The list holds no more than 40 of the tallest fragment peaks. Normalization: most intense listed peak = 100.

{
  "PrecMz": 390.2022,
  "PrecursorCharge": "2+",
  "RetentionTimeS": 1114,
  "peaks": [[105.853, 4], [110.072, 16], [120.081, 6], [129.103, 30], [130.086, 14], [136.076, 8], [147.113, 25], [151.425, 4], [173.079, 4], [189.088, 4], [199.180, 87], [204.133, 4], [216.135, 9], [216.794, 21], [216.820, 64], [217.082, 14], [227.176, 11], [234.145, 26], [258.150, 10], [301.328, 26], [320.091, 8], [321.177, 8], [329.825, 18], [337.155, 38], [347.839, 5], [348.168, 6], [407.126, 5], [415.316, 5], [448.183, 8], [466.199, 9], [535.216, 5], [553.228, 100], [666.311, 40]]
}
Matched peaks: y1 +K = 147.113, y2 +S = 234.145, y3 +C = 337.155, y4 +E = 466.199, y5 +S = 553.228, y6 +I = 666.311, b2 +II = 227.176, y1-H2O = 129.103, y1-NH3 = 130.086, y2-H2O = 216.135, y4-H2O = 448.183, y5-H2O = 535.216, a2 = 199.180, SE-CO internal = 189.088, SE internal = 217.082, SEC internal = 320.091, SECS internal = 407.126
Top candidate: IISECSK
Certainty: 98%
Modifications: none
Theoretical neutral mass: 778.3895 Da
Precursor error: +0.5 ppm
Intensity explained: 67%
Bonds covered: 6 of 6
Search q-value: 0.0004
Observed mass: 778.390 Da
Order not shown by the fragments: none

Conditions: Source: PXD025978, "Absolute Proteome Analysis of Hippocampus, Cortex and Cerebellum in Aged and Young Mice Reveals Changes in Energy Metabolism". The sample derives from Mus musculus. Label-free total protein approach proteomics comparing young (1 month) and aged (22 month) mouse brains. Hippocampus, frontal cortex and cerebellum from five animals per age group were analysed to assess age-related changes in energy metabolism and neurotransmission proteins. Conditions of this sample: strain: C57BL/10J; extract: SDS lysate, MED FASP LysC and trypsin digest. Digested with trypsin. Tandem mass spectra were obtained on Q Exactive HF by means of HCD fragmentation.